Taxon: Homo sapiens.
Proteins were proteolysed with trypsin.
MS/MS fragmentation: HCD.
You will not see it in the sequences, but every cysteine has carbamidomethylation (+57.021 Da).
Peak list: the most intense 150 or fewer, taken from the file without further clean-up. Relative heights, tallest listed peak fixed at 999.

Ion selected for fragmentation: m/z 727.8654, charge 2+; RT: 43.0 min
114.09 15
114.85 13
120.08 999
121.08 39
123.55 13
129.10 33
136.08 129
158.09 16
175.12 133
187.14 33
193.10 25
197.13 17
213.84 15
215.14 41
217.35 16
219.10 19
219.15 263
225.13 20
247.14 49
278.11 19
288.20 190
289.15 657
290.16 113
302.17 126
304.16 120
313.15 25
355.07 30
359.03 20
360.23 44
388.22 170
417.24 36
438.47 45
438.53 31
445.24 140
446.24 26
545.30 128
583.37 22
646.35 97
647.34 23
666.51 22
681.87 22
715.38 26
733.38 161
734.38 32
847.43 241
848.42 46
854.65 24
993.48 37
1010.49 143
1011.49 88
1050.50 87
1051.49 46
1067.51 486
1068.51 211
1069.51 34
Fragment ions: 175.12 is y1 +R, 288.20 is y2 +L, 417.24 is y3 +E, 545.30 is y5 +GA, 646.35 is y6 +T, 733.38 is y7 +S, 847.43 is y8 +N, 1010.49 is y9 +Y, 1067.51 is y10 +G, 289.15 is b2 +[Acetyl]-VF, 388.22 is b3 +V, 445.24 is b4 +G, 158.09 is y1-17, 114.09 is a1, 360.23 is a3, 219.15 is internal FV-28, 247.14 is internal FV, 278.11 is internal YN, 304.16 is internal FVG, 120.08 is imm F, 136.08 is imm Y, 121.08 is imm F M+1, 290.16 is b2 M+1, 734.38 is y7 M+1, 848.42 is y8 M+1, 1011.49 is y9 M+1, 1068.51 is y10 M+1, 1069.51 is y10 M+2
Matches: {"[Acetyl]-VFVGYNSTGAELR": 0.99}
Modifications: acetylation on the N-terminus | Share of listed intensity explained: 85%